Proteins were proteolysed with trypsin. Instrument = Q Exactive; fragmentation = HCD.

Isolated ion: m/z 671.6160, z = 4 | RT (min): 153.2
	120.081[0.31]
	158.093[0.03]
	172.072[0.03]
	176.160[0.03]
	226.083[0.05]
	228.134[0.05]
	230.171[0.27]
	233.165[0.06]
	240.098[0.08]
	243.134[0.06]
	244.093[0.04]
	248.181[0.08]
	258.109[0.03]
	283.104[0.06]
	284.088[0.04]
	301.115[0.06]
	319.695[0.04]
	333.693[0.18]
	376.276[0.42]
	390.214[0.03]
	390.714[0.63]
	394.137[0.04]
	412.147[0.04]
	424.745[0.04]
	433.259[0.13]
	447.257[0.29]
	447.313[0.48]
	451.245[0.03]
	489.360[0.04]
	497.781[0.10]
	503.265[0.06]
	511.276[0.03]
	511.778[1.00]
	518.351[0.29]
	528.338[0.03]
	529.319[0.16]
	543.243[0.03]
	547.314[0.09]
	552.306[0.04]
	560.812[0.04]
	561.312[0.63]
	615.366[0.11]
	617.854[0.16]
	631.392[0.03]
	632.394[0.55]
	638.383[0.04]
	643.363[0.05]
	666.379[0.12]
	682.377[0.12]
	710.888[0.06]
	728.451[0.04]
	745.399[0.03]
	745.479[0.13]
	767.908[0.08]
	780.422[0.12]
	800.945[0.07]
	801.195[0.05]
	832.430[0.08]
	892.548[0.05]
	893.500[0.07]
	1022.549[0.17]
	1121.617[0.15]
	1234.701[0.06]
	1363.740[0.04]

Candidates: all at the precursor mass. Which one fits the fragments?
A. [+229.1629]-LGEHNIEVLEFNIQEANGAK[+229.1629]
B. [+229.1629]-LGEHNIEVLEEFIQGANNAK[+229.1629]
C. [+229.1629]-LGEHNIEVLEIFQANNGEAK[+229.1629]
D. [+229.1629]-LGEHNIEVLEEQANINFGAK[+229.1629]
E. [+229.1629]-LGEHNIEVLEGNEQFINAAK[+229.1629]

Choice E ([+229.1629]-LGEHNIEVLEGNEQFINAAK[+229.1629]).

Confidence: almost certain, 99%
Explained peaks:
Imm-F: 120.08
internal GN: 172.07
internal NE-H2O: 226.08
internal NI: 228.13
tag ion: 230.17
internal EQ-H2O: 240.10
internal IE: 243.13
internal NE: 244.09
internal EQ: 258.11
internal EGN-H2O: 283.10
internal EGN: 301.12
b4^2: 333.69
y1: 376.28
b5^2: 390.71
b6^2: 447.26
y2: 447.31
b7-NH3^2: 503.27
b7^2: 511.78
y3: 518.35
b3: 529.32
b8-H2O^2: 552.31
b8^2: 561.31
y4-NH3: 615.37
b9^2: 617.85
y4: 632.39
a4: 638.38
b4: 666.38
b10^2: 682.38
b11^2: 710.89
y5-NH3: 728.45
y5: 745.48
b12^2: 767.91
b5: 780.42
b13^2: 832.43
y6: 892.55
b6: 893.50
b7: 1022.55
b8: 1121.62
b9: 1234.70
b10: 1363.74